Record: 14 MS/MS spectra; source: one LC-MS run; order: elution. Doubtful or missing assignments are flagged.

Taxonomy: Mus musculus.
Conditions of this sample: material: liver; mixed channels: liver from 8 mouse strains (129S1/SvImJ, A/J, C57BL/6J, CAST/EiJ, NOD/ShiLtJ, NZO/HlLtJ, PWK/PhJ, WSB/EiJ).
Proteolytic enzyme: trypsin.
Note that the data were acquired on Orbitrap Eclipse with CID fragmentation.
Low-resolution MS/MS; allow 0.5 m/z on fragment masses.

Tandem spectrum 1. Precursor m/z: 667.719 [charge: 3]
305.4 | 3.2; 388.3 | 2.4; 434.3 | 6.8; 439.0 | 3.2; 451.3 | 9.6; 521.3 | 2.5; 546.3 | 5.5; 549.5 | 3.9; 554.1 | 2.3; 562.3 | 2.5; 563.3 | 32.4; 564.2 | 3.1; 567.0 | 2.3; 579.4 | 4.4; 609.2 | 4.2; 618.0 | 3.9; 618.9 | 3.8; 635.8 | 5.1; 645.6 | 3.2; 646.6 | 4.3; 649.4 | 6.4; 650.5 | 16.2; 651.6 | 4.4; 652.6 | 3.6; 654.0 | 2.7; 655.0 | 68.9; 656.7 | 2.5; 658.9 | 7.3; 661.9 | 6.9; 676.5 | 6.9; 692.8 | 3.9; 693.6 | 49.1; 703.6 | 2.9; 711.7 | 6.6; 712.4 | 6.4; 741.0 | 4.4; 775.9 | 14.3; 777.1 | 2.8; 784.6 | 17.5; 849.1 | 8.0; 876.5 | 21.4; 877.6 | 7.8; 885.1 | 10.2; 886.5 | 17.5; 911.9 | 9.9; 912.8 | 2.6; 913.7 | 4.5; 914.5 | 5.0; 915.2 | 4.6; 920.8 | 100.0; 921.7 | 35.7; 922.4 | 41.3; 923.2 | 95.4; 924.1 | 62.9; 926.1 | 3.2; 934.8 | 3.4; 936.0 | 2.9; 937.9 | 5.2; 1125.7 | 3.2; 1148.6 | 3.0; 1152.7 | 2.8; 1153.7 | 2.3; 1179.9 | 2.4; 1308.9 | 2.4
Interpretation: [TMTpro]-ESGDK[TMTpro]PEAQK[TMTpro], probability 99%
Peak assignments: 451.3 y1; 579.4 y2; 650.5 y3; 876.5 y5; 439.0 y5(2+); 1308.9 y6; 655.0 y6(2+); 741.0 y8(2+); 784.6 y9(2+); 521.3 b2; 693.6 b4; 1125.7 b5; 563.3 b5(2+); 676.5 b7(2+); 775.9 b9(2+); 651.6 y3 isotope; 877.6 y5 isotope

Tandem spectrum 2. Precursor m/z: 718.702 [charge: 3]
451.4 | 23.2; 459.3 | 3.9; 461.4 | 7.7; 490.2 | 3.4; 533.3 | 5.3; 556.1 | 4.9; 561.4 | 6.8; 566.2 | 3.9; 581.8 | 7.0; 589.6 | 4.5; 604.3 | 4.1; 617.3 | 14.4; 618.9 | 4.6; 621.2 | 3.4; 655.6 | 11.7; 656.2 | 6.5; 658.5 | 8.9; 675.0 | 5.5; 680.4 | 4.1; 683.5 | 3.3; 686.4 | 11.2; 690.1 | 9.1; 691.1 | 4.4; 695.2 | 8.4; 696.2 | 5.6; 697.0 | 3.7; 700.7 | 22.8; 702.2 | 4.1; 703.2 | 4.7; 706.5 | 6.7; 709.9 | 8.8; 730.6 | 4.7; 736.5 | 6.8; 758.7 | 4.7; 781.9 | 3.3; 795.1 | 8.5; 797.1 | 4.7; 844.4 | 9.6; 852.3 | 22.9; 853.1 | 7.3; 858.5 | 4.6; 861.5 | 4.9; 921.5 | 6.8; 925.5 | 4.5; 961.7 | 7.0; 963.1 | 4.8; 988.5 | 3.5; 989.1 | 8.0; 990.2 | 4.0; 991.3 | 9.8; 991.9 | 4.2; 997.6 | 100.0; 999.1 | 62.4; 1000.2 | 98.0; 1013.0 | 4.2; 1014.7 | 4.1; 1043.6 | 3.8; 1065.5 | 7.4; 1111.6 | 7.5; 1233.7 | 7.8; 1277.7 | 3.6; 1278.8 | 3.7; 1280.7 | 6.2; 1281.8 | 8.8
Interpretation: unidentified

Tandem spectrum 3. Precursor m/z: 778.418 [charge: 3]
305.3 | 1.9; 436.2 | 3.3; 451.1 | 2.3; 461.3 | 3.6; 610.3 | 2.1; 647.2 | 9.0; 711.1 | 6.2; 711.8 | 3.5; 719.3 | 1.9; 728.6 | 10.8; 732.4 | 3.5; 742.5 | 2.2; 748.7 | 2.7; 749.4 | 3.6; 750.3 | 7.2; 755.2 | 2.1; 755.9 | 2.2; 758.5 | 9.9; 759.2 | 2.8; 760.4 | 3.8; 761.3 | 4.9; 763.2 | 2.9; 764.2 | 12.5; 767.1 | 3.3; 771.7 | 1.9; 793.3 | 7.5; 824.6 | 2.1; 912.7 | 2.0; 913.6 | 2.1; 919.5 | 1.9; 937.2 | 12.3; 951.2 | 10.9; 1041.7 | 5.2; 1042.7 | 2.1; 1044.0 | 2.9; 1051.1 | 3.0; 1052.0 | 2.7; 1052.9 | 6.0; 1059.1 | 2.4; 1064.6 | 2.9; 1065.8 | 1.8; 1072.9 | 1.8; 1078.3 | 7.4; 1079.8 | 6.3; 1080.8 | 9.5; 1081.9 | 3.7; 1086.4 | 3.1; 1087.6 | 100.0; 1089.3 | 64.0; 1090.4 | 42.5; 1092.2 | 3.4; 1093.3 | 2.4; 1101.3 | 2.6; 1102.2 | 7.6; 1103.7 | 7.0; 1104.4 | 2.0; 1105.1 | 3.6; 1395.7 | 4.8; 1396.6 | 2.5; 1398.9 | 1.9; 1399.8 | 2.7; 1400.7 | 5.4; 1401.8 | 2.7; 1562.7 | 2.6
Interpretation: no confident match

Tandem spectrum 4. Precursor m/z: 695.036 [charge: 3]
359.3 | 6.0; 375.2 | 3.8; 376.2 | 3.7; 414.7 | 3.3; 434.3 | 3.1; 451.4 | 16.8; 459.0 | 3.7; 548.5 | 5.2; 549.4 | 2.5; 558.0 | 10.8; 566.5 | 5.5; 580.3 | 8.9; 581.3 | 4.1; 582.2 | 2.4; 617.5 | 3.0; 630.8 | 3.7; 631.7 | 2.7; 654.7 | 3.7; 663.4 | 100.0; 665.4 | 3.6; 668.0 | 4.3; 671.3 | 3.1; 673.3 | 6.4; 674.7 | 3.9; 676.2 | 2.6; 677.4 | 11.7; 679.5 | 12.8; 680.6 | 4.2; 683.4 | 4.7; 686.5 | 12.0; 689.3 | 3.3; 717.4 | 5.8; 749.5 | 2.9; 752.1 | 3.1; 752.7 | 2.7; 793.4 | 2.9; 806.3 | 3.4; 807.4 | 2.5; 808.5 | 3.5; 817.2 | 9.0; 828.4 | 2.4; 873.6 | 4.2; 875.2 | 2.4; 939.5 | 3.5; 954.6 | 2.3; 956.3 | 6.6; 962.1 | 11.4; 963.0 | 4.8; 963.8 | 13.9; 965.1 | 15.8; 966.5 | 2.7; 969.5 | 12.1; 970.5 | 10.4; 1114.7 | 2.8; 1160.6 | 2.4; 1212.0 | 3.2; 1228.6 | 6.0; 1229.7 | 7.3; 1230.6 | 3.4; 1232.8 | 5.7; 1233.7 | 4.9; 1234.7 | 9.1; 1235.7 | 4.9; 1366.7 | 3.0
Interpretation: [TMTpro]-SLS[Formyl]EGYPTAQHEK[TMTpro], probability 45%; else [TMTpro]-S[Formyl]LSEGYPTAQHEK[TMTpro], probability 45%
Peak assignments for the first candidate: 451.4 y1; 580.3 y2; 717.4 y3; 1114.7 y7; 558.0 y7(2+); 668.0 y9(2+); 749.5 b4; 969.5 b6; 1366.7 b10; 817.2 b12(2+); 434.3 y1-17; 828.4 y4-17; 581.3 y2 isotope

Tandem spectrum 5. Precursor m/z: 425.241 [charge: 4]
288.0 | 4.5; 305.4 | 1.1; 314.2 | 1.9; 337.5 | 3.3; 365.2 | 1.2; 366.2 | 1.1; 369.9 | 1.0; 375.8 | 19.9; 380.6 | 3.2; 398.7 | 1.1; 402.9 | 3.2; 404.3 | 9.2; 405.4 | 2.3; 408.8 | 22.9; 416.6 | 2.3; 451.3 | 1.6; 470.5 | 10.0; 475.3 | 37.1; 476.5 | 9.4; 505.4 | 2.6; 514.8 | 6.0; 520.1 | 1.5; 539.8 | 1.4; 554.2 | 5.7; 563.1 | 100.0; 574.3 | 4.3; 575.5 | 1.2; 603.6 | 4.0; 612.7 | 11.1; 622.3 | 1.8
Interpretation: [TMTpro]-VAVN[Deamidated]GVHLHYQR, probability 80%
Peak assignments: 505.4 y8(2+); 563.1 y9(2+); 375.8 y9(3+); 612.7 y10(2+); 408.8 y10(3+); 404.3 b1; 475.3 b2; 574.3 b3; 405.4 b1 isotope; 575.5 b3 isotope

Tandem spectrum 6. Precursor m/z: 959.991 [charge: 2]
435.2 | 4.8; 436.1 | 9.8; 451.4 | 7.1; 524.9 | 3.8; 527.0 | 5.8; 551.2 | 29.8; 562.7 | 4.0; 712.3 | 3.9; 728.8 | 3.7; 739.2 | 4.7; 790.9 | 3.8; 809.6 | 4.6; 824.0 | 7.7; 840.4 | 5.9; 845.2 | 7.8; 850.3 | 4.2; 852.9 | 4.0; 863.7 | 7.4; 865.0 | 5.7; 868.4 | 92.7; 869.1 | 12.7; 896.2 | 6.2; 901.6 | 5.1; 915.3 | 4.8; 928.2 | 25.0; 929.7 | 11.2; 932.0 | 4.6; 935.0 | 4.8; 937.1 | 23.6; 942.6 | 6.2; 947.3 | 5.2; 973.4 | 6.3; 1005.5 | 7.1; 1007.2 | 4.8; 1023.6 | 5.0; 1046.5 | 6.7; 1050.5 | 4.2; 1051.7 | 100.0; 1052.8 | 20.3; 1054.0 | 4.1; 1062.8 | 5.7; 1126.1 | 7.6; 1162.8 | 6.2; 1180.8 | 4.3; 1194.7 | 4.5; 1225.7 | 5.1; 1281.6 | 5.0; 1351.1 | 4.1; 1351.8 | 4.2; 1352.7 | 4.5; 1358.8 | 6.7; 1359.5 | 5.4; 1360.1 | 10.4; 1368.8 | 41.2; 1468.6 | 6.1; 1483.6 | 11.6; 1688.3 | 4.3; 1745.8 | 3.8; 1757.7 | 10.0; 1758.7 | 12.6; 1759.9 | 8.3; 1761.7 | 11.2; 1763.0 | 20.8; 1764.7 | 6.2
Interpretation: [TMTpro]-MDSTEPPYS[Formyl]QK[TMTpro], probability 90%
Peak assignments: 451.4 y1; 1051.7 y6; 1180.8 y7; 1281.6 y8; 1368.8 y9; 1483.6 y10; 436.1 b1; 551.2 b2; 739.2 b4; 868.4 b5; 1225.7 b8; 1468.6 b10; 850.3 b5-18; 947.3 b6-18; 1052.8 y6 isotope

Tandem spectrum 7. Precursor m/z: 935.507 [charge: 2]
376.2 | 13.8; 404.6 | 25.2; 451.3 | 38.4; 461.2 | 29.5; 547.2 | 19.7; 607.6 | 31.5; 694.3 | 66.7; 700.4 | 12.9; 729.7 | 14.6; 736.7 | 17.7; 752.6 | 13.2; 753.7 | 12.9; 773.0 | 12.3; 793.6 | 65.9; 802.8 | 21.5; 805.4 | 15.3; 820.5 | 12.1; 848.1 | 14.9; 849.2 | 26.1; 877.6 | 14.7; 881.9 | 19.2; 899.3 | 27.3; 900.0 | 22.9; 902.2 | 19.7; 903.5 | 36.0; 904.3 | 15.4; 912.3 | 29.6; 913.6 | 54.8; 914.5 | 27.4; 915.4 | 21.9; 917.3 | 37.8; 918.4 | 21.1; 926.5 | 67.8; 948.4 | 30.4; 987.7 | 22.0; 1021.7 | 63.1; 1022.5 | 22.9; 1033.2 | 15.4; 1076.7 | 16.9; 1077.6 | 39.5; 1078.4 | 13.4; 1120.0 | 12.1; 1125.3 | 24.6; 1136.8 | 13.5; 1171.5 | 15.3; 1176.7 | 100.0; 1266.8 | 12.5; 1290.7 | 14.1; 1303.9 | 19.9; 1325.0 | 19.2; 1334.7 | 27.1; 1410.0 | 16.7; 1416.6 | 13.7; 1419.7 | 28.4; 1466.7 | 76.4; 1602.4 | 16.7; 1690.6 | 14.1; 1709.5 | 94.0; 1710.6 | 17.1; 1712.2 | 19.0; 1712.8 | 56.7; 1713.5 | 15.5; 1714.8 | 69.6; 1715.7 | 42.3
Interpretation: [TMTpro]-VGGTS[Formyl]DVEVNEK[TMTpro], probability 50%; else [TMTpro]-VGGT[Formyl]SDVEVNEK[TMTpro], probability 40%
Peak assignments for the first candidate: 451.3 y1; 694.3 y3; 793.6 y4; 1021.7 y6; 1136.8 y7; 1410.0 y10; 1466.7 y11; 404.6 b1; 461.2 b2; 948.4 b7; 1077.6 b8; 1176.7 b9; 1290.7 b10; 1419.7 b11; 1334.7 y9-18; 376.2 a1; 926.5 prec-18(2+)

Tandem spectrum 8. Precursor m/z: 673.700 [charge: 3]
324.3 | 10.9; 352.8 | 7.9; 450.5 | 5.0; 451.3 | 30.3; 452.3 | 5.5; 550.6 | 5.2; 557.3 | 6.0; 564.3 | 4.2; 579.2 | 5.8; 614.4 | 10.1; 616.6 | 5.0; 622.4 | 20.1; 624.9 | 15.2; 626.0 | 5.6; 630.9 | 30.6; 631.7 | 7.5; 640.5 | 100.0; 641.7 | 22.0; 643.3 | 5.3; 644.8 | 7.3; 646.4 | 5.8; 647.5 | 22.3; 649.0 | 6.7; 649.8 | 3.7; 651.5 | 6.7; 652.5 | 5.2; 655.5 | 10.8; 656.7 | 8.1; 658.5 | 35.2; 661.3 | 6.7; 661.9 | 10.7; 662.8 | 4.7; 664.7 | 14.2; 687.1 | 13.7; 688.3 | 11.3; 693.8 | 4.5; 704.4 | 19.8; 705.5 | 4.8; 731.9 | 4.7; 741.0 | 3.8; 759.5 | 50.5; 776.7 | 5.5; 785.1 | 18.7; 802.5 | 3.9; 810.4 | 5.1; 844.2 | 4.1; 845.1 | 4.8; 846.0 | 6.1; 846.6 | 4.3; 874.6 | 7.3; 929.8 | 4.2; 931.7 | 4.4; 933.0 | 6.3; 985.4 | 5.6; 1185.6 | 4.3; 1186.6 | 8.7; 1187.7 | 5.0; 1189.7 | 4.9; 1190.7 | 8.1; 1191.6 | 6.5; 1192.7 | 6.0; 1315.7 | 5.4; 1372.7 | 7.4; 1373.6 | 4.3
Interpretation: [TMTpro]-S[Formyl]EPIPESNEGPVK[TMTpro], probability 80%
Peak assignments: 451.3 y1; 647.5 y3; 324.3 y3(2+); 704.4 y4; 352.8 y4(2+); 630.9 y9(2+); 646.4 b3; 759.5 b4; 985.4 b6; 1186.6 b8; 1315.7 b9; 658.5 b9(2+); 1372.7 b10; 687.1 b10(2+); 785.1 b12(2+); 452.3 y1 isotope; 705.5 y4 isotope; 1187.7 b8 isotope; 1373.6 b10 isotope

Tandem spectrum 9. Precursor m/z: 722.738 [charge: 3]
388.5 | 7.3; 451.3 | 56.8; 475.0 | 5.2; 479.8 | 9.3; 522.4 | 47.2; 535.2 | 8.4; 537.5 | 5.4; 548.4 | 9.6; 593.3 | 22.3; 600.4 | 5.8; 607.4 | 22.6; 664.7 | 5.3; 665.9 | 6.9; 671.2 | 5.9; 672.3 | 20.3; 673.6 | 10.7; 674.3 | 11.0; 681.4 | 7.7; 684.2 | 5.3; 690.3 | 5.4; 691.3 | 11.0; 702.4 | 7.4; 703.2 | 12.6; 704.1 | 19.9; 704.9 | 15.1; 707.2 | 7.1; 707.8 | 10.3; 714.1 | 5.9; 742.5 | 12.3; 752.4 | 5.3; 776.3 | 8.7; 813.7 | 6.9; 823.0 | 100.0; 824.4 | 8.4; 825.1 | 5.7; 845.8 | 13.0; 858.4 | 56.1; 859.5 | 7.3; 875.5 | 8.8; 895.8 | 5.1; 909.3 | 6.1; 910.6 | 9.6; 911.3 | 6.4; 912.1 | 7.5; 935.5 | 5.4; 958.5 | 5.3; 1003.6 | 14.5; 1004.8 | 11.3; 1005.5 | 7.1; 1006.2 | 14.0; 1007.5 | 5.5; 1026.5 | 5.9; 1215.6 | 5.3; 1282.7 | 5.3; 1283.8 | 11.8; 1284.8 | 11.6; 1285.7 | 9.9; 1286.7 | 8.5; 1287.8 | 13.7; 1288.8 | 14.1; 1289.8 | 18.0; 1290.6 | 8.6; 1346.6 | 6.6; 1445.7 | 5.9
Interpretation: [TMTpro]-AVAQGNLS[Formyl]SADVQAAK[TMTpro], probability 65%; else [TMTpro]-AVAQGNLSS[Formyl]ADVQAAK[TMTpro], probability 25%
Peak assignments for the first candidate: 451.3 y1; 522.4 y2; 593.3 y3; 935.5 y6; 674.3 b4; 958.5 b7; 479.8 b7(2+); 537.5 b8(2+); 1346.6 b11; 1445.7 b12; 823.0 b14(2+); 858.4 b15(2+); 607.4 b10-18(2+)

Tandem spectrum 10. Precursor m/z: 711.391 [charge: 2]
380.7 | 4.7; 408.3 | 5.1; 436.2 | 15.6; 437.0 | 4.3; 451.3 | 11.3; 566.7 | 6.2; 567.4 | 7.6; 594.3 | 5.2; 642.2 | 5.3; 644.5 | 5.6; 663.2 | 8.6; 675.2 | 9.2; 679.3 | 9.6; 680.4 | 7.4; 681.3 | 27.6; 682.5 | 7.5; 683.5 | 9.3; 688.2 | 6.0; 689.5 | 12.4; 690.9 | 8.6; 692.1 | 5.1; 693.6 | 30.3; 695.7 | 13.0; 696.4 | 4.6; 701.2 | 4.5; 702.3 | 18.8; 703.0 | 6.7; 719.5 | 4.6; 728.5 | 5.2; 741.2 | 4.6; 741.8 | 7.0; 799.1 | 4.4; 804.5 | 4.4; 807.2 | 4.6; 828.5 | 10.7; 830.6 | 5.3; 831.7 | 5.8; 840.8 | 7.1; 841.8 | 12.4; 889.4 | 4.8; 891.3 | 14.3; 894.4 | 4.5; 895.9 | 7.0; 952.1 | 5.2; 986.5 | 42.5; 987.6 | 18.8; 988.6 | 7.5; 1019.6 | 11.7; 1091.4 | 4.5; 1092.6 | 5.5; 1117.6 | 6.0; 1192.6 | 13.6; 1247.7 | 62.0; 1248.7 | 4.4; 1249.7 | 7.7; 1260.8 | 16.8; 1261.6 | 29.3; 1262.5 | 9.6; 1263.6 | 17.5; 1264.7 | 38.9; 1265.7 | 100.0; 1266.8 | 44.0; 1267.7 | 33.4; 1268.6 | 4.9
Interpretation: [TMTpro]-MGTSPLQIDR, probability 99%
Peak assignments: 644.5 y5; 828.5 y7; 986.5 y9; 436.2 b1; 594.3 b3; 681.3 b4; 891.3 b6; 1019.6 b7; 1247.7 b9; 663.2 b4-18; 408.3 a1; 702.3 prec-18(2+); 987.6 y9 isotope; 1248.7 b9 isotope

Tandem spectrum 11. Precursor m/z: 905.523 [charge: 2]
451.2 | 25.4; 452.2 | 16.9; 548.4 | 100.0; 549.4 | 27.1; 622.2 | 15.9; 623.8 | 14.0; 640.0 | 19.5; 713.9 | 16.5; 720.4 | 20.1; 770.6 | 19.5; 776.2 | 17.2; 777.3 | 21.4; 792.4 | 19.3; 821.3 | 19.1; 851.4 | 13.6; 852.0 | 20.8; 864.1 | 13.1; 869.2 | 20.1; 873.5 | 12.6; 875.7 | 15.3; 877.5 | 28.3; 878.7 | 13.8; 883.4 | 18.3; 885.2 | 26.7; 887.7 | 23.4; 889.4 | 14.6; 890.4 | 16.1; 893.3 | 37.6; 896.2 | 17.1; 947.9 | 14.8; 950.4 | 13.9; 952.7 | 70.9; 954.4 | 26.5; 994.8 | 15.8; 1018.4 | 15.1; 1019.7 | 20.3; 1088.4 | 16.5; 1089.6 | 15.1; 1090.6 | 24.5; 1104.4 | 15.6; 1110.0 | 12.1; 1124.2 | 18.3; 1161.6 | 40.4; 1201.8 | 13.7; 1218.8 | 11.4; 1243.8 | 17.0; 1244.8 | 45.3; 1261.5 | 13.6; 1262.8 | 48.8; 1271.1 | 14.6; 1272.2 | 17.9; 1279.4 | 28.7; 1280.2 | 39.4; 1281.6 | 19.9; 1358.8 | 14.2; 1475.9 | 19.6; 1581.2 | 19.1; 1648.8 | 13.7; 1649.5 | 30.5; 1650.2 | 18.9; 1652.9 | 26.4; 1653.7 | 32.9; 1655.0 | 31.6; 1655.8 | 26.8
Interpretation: [TMTpro]-FGMHLQAATPK[TMTpro] selected as M+1, probability 99%
Peak assignments: 451.2 y1; 548.4 y2; 720.4 y4; 640.0 b3; 777.3 b4; 890.4 b5; 1018.4 b6; 1261.5 b9; 1358.8 b10; 622.2 b3-18; 896.2 prec-18(2+); 549.4 y2 isotope

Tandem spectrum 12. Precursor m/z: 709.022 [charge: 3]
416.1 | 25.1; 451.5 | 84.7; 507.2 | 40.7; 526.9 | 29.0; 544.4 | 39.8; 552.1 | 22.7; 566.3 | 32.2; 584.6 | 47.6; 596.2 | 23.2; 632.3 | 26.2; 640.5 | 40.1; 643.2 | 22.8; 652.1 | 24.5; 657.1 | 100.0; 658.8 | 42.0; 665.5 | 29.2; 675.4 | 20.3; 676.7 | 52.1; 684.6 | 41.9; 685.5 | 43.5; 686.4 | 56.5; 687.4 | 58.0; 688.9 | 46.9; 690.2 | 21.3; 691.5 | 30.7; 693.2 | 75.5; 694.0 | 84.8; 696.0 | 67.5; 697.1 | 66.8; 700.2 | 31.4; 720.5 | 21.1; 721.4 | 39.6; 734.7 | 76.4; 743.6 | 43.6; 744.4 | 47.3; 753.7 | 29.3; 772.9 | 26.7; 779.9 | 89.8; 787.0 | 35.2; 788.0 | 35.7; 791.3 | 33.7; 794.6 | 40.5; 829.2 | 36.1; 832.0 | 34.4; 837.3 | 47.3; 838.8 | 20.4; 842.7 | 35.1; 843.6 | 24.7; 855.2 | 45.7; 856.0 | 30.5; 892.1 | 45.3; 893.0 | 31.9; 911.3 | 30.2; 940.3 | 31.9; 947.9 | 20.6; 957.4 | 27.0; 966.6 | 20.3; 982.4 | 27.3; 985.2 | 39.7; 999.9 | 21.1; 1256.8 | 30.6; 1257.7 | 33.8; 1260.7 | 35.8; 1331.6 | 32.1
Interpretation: [TMTpro]-YLDEDT[Formyl]VYHLQPSGR, probability 85%
Peak assignments: 416.1 y4; 544.4 y5; 657.1 y6; 957.4 y8; 772.9 y13(2+); 829.2 y14(2+); 940.3 b5; 1331.6 b8; 734.7 b9(2+); 791.3 b10(2+); 855.2 b11(2+); 947.9 b13(2+)

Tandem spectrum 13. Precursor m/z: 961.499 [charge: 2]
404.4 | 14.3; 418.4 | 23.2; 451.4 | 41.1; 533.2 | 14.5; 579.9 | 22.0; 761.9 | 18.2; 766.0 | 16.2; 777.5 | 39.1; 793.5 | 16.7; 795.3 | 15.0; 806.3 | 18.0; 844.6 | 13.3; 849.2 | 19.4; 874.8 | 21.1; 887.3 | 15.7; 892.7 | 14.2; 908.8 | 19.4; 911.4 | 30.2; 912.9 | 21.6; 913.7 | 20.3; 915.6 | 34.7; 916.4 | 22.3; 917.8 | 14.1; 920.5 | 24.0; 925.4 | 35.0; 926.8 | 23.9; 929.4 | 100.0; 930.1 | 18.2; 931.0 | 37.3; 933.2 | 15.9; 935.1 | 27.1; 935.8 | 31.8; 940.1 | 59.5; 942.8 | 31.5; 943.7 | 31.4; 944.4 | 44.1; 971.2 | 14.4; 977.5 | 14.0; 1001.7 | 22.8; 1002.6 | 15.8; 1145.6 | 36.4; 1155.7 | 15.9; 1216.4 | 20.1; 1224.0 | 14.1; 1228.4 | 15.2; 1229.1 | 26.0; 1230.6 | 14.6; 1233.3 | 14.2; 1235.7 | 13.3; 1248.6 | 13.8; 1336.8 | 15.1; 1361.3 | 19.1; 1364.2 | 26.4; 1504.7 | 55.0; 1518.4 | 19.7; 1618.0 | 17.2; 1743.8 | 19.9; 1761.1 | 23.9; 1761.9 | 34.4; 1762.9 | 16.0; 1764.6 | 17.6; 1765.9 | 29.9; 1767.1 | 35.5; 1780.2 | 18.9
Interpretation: [TMTpro]-LSQGSPLSWEETQR, probability 40%
Peak assignments: 533.2 y4; 1145.6 y9; 1504.7 y13; 418.4 b1; 777.5 b5

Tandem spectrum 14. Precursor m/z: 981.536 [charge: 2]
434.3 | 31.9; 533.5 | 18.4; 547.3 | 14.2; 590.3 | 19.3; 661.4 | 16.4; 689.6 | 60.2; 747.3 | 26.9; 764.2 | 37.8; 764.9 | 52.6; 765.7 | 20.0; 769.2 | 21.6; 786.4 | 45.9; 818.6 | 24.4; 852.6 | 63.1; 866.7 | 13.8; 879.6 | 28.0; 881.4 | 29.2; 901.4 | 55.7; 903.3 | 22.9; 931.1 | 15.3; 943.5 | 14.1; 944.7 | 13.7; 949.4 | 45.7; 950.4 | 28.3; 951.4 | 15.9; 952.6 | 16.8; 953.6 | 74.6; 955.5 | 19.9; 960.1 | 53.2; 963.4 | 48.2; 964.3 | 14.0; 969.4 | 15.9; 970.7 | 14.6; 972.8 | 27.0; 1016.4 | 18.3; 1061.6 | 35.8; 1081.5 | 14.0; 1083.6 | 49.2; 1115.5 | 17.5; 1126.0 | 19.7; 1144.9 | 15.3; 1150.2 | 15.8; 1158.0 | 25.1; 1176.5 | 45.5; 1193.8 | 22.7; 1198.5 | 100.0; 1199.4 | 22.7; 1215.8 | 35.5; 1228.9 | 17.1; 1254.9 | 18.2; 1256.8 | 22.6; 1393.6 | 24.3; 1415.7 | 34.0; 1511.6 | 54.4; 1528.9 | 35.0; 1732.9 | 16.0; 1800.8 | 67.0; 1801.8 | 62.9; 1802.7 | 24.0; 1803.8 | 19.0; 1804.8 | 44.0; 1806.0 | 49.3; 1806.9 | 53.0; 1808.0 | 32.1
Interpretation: [TMTpro]-ELAEAQDDSILK[TMTpro] plus a sodium ion in place of a proton (+21.982 Da), site not determined, probability 90%
Peak assignments: 901.4 y5; 1016.4 y6; 1215.8 y8; 1415.7 y10; 1528.9 y11; 764.9 y11(2+); 434.3 b1; 547.3 b2; 747.3 b4; 818.6 b5; 1061.6 b7; 1198.5 b8; 1511.6 b11; 590.3 a3; 972.8 prec-18(2+); 1199.4 b8 isotope